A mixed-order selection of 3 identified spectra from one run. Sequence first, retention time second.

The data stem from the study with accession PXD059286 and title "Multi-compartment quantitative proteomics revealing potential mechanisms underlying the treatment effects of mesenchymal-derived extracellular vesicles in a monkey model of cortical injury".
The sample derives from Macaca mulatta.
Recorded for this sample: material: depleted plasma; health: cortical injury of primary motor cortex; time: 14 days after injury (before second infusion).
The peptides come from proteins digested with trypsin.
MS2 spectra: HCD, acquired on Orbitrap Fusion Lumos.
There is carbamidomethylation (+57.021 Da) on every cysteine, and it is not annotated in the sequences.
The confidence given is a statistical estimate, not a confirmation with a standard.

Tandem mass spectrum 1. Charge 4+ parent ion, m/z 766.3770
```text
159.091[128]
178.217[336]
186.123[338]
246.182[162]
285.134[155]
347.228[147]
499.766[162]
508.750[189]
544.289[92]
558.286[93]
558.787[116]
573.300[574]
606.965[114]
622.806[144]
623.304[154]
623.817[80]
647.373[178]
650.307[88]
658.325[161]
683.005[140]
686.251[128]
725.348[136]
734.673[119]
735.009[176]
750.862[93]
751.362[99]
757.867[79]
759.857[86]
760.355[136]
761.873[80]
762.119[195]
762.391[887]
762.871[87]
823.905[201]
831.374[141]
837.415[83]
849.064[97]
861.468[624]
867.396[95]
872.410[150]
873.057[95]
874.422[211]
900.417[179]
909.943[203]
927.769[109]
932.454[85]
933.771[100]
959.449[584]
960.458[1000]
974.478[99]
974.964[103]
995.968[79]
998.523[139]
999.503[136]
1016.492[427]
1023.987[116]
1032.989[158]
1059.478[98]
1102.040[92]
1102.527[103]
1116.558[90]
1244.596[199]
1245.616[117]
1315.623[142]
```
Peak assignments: 246.18 y2 +VK | 347.23 y3 +T | 647.37 y6 +QAT | 762.39 y7 +D | 861.47 y8 +V | 998.52 y9 +H | 499.77 y9^2 | 573.30 y10^2 +F | 759.86 y13^2 +EED | 823.91 y14^2 +K | 874.42 y15^2 +T | 909.94 y16^2 +A | 606.97 y16^3 | 974.48 y17^2 +E | 1023.99 y18^2 +V | 683.01 y18^3 | 186.12 b2 +GK | 1016.49 b8 | 508.75 b8^2 | 558.29 b9^2 +V | 1244.60 b10 +E | 622.81 b10^2 | 1315.62 b11 +A | 658.33 b11^2 | 837.42 b14^2 +TKE | 959.45 b16^2 +ED | 1032.99 b17^2 +F | 734.67 b18^3 +H | 872.41 b22^3 | 750.86 y13-H2O^2 | 761.87 precursor-H2O^4 | 762.12 precursor-NH3^4 | 285.13 internal-FH | 159.09 Imm-W | 558.79 b9^2 isotope | 623.30 b10^2 isotope | 735.01 b18^3 isotope | 751.36 y13-H2O^2 isotope | 760.36 y13^2 isotope
Peptide candidates:
1. GKWERPFDVEATKEEDFHVDQATTVK, 99%
RT (min): 65.4

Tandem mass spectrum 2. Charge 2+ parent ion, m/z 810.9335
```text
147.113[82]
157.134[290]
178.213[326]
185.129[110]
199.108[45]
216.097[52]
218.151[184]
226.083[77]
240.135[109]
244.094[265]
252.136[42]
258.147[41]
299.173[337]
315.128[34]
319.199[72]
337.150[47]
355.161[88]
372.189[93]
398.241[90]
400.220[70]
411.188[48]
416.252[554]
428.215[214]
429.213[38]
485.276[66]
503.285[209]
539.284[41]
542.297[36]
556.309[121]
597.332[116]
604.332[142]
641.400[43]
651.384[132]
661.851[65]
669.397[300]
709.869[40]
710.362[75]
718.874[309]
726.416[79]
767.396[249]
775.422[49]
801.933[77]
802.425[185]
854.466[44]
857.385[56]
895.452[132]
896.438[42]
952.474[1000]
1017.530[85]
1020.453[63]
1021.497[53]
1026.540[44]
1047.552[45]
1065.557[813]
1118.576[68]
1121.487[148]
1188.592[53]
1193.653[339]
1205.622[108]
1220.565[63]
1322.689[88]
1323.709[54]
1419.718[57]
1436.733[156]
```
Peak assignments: 147.11 y1 +K | 218.15 y2 +A | 319.20 y3 +T | 416.25 y4 +P | 503.29 y5 +S | 604.33 y6 +T | 767.40 y7 +Y | 895.45 y8 +Q | 952.47 y9 +G | 1065.56 y10 +L | 1193.65 y11 +K | 597.33 y11^2 | 1322.69 y12 +E | 661.85 y12^2 | 1436.73 y13 +N | 718.87 y13^2 | 775.42 y14^2 +I | 185.13 b2 +AI | 299.17 b3 +N | 428.22 b4 +E | 556.31 b5 +K | 669.40 b6 +L | 726.42 b7 +G | 854.47 b8 +Q | 1017.53 b9 +Y | 1118.58 b10 +T | 1205.62 b11 +S | 398.24 y4-H2O | 485.28 y5-H2O | 1047.55 y10-H2O | 1419.72 y13-NH3 | 709.87 y13-H2O^2 | 710.36 y13-NH3^2 | 411.19 b4-NH3 | 539.28 b5-NH3 | 651.38 b6-H2O | 1188.59 b11-NH3 | 157.13 a2 | 400.22 a4 | 641.40 a6 | 801.93 precursor-H2O^2 | 802.43 precursor-NH3^2 | 199.11 internal-PT | 216.10 internal-NE-CO | 226.08 internal-NE-H2O | 240.14 internal-EK-H2O | 244.09 internal-NE | 258.15 internal-EK | 372.19 internal-NEK
Peptide candidates:
1. AINEKLGQYTSPTAK, 99%
RT (min): 38.1

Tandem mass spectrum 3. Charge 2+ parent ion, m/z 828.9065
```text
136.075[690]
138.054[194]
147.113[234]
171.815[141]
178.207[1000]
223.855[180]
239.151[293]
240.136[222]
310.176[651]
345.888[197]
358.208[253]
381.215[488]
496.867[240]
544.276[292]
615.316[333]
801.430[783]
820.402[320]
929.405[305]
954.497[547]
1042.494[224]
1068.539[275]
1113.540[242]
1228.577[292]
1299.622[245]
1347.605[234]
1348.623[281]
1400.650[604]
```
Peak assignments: 147.11 y1 +K | 310.18 y2 +Y | 381.22 y3 +A | 544.28 y4 +Y | 615.32 y5 +A | 954.50 y8 +PEI | 1068.54 y9 +N | 1228.58 y10 +C | 1299.62 y11 +A | 1400.65 y12 +T | 358.21 b3 +KQT | 929.41 b8 | 1042.49 b9 +I | 1113.54 b10 +A | 239.15 b2-H2O | 240.14 b2-NH3 | 820.40 precursor-NH3^2 | 136.08 Imm-Y
Peptide candidates:
1. KQTACNPEIAYAYK, 99%
RT (min): 37.6